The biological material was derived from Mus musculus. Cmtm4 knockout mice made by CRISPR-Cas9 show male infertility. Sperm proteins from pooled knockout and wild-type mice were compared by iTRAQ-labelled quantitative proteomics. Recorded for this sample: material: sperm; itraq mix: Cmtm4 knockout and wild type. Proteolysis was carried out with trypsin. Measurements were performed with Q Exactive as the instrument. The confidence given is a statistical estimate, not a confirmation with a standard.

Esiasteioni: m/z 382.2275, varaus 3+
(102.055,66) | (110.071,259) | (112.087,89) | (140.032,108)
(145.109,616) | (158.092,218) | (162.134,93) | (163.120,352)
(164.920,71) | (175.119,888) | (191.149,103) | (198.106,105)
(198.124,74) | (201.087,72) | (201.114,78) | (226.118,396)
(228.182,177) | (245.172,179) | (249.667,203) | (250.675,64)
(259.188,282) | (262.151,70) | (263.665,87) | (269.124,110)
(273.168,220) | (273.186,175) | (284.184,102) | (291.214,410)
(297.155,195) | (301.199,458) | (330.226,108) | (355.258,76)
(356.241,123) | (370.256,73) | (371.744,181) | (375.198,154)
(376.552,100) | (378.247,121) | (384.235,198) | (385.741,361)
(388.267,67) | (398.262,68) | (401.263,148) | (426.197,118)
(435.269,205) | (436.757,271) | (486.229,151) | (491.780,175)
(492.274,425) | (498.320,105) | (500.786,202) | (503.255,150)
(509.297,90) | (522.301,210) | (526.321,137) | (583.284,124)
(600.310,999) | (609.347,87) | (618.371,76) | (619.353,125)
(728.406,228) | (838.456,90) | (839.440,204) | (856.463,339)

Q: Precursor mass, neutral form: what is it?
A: Applying (m/z − 1.00728) × 3 yields 1143.661 Da.

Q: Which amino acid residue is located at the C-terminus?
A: Arginine [R].

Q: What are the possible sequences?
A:
  [+144.1021]-QK[+144.1021]PQAER: 0.90

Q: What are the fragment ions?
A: 600.310 = y5, 175.119 = y1, 145.109 = intact tag, 385.741 = b4++, 436.757 = y6++, 273.168 = b1, 158.092 = y1-NH3, 297.155 = int. PQA, 245.172 = a1, 273.186 = b2++, 375.198 = y3, 486.229 = y4-NH3, 503.255 = y4, 583.284 = y5-NH3, 426.197 = int. PQAE, 376.552 = parent-NH3+++, 112.087 = imm(R-NH3), 102.055 = imm(E)

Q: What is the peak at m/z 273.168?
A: That's b1 at m/z 273.168, in other words the first residue (Q), charge 1+.

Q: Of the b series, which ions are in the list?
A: b1, b2 and b4.

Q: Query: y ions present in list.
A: y1, y3, y4, y5 and y6.

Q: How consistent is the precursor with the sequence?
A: A theoretical m/z of 382.2274 puts the error at +0.2 ppm.